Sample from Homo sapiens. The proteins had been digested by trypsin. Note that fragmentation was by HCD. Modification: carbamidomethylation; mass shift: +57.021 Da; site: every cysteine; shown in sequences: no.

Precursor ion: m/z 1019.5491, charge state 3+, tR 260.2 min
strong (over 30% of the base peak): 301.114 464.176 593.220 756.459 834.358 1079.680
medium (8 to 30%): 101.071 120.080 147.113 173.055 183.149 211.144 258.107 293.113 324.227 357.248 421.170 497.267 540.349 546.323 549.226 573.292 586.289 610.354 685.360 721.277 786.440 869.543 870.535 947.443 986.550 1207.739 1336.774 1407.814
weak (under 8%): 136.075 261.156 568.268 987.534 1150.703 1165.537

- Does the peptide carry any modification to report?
  Modified: yes (carbamylation on the N-terminus).

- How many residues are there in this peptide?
  28 residues long.

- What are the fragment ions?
  Imm-Q (101.07), Imm-F (120.08), Imm-Y (136.08), y1 (147.11), b1 (173.06), internal PI-CO (183.15), internal PI (211.14), internal EQ (258.11), internal YE (293.11), b2 (301.11), internal PII (324.23), internal QYE (421.17), b3 (464.18), internal PISAQ (497.27), y10 2+ (540.35), y5 (546.32), internal QYEQ (549.23), b4 (593.22), internal PISAQL (610.35), b5 (721.28), y7 (756.46), b6 (834.36), y8 (869.54), b7 (947.44), y10 (1079.68), y12 (1207.74), y13 (1336.77), y14 (1407.81)

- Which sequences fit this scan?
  {"(+43.01)-EQYEQILAFVQGTVAEGAPIIPISAQLK": "firm, 99%"}

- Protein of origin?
  Eukaryotic translation initiation factor 2 subunit 3B (EIF2S3B, Q2VIR3), residues 202 to 229 (not unique: other genes encoding it, 1).